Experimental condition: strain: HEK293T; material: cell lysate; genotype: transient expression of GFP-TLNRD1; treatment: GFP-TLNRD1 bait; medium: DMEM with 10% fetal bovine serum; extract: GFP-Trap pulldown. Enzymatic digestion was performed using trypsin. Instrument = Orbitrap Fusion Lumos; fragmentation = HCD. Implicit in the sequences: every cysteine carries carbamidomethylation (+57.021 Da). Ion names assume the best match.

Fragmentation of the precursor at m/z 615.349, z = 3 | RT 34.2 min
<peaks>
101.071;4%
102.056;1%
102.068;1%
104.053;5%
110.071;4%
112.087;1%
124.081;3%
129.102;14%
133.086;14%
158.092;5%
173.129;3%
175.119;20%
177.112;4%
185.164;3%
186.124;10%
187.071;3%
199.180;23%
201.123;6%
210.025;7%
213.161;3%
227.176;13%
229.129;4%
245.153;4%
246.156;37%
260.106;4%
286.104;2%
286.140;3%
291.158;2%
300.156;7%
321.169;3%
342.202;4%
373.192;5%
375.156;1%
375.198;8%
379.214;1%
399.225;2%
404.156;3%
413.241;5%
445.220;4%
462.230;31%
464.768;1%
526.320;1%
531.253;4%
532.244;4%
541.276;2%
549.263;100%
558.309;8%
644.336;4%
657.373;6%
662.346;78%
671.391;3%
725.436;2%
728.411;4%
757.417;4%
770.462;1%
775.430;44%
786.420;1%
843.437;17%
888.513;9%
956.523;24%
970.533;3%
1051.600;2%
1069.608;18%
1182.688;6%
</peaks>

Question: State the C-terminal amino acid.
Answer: Arginine [R].

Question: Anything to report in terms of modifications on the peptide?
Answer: No modification to report.

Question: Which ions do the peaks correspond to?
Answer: y1 (175.119); y2 (246.156); y3 (375.198); y4 (462.230); y5 (549.263); y6 (662.346); y7 (775.430); y8 (888.513); b2 (186.124); b4 (445.220); b5 (558.309); b6 (657.373); b7 (728.411); b8 (843.437); b9 (956.523); b10 (1069.608); b11 (1182.688); y1-17 (158.092); y2-17 (229.129); y5-18 (531.253); y6-18 (644.336); y7-18 (757.417); y7-18^2 (379.214); b5-17 (541.276); b10-18 (1051.600); int. LS-28 (173.129); int. LV-28 (185.164); int. AD (187.071); int. LL-28 (199.180); int. LS (201.123); int. LV (213.161); int. LL (227.176); int. MQ (260.106); int. VAD (286.140); int. ADL (300.156); int. DLL (342.202); int. MQL (373.192); int. LVAD (399.225); int. ADLL (413.241); Imm-Q (101.071); Imm-E (102.056); Imm-M (104.053); Imm-R-17 (112.087)

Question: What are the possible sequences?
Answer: GKMQLVADLLLLSSEAR (prob. 99%)

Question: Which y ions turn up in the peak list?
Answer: y1, y2, y3, y4, y5, y6, y7 and y8.

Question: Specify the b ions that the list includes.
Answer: b2, b4, b5, b6, b7, b8, b9, b10 and b11.